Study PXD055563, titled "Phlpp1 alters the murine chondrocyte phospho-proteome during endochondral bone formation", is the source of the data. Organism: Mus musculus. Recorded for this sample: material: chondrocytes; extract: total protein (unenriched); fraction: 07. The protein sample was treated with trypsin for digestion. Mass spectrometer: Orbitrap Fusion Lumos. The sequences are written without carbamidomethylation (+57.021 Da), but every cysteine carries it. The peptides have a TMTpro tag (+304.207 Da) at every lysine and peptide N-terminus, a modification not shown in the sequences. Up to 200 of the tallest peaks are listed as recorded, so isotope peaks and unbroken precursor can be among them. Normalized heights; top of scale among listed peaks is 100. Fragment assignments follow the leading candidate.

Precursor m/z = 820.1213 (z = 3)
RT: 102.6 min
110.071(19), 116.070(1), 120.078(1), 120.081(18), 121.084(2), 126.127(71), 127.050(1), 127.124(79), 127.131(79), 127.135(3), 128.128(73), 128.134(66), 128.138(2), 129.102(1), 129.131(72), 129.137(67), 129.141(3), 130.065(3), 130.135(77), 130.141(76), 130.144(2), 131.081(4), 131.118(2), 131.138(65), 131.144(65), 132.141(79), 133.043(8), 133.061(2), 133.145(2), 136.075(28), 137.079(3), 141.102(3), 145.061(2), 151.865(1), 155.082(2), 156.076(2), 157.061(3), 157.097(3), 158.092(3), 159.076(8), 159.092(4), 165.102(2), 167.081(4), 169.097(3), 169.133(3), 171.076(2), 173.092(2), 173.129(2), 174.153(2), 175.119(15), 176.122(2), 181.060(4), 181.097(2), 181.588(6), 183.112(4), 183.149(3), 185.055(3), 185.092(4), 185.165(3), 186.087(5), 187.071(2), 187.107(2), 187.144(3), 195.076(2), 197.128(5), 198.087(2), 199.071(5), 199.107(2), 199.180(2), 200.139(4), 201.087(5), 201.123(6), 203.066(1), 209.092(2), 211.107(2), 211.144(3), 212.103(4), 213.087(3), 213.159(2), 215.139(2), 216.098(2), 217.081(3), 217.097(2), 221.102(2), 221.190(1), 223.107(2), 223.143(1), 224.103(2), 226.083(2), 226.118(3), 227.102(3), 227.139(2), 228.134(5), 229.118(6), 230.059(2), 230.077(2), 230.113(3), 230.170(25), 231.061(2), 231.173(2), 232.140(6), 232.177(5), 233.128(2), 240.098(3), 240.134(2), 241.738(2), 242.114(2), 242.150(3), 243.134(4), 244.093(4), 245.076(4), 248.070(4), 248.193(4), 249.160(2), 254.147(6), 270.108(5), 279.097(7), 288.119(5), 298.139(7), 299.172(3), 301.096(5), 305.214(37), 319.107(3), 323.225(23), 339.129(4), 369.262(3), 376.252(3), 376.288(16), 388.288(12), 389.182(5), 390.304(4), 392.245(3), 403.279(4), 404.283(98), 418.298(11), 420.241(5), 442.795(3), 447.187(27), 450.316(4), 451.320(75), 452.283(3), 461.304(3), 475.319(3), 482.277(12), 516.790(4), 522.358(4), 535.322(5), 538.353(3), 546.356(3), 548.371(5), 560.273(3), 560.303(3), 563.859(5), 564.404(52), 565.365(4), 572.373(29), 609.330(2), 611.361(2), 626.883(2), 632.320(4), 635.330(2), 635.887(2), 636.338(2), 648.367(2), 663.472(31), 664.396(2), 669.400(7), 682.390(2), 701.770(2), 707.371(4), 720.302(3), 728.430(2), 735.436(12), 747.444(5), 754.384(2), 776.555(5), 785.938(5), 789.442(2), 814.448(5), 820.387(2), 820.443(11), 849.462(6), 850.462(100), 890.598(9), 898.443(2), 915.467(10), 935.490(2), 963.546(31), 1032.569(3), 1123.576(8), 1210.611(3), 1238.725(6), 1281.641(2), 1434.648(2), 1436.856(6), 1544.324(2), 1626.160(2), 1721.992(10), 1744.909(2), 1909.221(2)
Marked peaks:
451.320 y_1
564.404 y_2
663.472 y_3
776.555 y_4
890.598 y_5
404.283 b_1
572.373 b_3
735.436 b_4
850.462 b_5
963.546 b_6
1123.576 b_7
1210.611 b_8
1281.641 b_9
935.490 y_14-NH3^2
376.288 a_1
814.448 precursor-NH3^3
131.081 internal-SA-CO
141.102 internal-PA-CO
158.092 internal-AN-CO
159.076 internal-SA
169.097 internal-PA
173.092 internal-AE-CO
185.165 internal-LV-CO
186.087 internal-AN
199.071 internal-ES-H2O
200.139 internal-NL-CO
201.087 internal-AE
201.123 internal-DL-CO
213.159 internal-LV
217.081 internal-ES
228.134 internal-NL
229.118 internal-DL
230.059 internal-CS-H2O
248.070 internal-CS
270.108 internal-SAE-H2O
279.097 internal-YD
288.119 internal-SAE
299.172 internal-ANL
301.096 internal-CSA-H2O
319.107 internal-CSA
447.187 internal-PAYD
560.273 internal-PAYDL
720.302 internal-PAYDLC
133.043 Imm-C(cam)
136.075 Imm-Y
305.214 cleaved tag
126.127 tag reporter
127.124 tag reporter
127.131 tag reporter
127.135 tag reporter
128.128 tag reporter
128.134 tag reporter
128.138 tag reporter
129.131 tag reporter
129.137 tag reporter
129.141 tag reporter
130.135 tag reporter
130.141 tag reporter
130.144 tag reporter
131.138 tag reporter
131.144 tag reporter
132.141 tag reporter
133.145 tag reporter
137.079 Imm-Y 13C
Suggested sequence: VPAYDLCSAESANLVLK (very strong, 99%)
Chemical formula: C97[13C]14H182N22[15N]4O33S
Monoisotopic mass: 2457.3434 Da
Precursor mass error: -0.6 ppm
Intensity explained: 75%
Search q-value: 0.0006
Protein's organism: Mus musculus
Neutral mass: 2457.342 Da